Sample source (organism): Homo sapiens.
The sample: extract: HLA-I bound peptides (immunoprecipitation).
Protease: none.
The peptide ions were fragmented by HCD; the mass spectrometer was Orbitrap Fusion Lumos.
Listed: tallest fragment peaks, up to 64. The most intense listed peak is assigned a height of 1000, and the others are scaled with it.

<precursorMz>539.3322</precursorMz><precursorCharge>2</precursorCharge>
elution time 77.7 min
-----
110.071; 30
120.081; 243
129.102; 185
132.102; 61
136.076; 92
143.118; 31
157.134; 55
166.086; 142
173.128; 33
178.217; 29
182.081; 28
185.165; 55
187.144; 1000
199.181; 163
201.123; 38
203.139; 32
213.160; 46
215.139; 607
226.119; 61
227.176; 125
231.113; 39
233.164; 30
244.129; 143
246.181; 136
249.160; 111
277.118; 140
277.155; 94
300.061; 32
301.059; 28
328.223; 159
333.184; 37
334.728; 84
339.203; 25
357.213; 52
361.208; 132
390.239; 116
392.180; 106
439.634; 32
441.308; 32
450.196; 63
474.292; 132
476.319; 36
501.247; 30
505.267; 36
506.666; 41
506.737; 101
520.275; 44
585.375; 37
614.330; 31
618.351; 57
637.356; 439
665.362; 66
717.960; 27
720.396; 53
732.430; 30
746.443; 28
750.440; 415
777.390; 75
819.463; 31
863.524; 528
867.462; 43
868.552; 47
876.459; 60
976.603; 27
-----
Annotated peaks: 246.18 = y(2) +KV, 361.21 = y(3) +D, 474.29 = y(4) +L, 637.36 = y(5) +Y, 750.44 = y(6) +I, 863.52 = y(7) +I, 976.60 = y(8) +L, 215.14 = b(2) +TL, 328.22 = b(3) +I, 441.31 = b(4) +I, 732.43 = y(6)-H2O, 187.14 = a(2), 199.18 = internal LI-CO, 227.18 = internal LI, 244.13 = internal DK, 249.16 = internal IY-CO, 277.16 = internal IY, 357.21 = internal LDK, 390.24 = internal IIY, 392.18 = internal YLD, 505.27 = internal IYLD, 520.28 = internal YLDK, 136.08 = immonium Y
Proposed sequence: TLIIYLDKV
ID confidence: secure, 99%
Chemical formula: C52H88N10O14; Calculated mass: 1076.6481 Da; Precursor mass error: +1.6 ppm; Intensity explained: 67%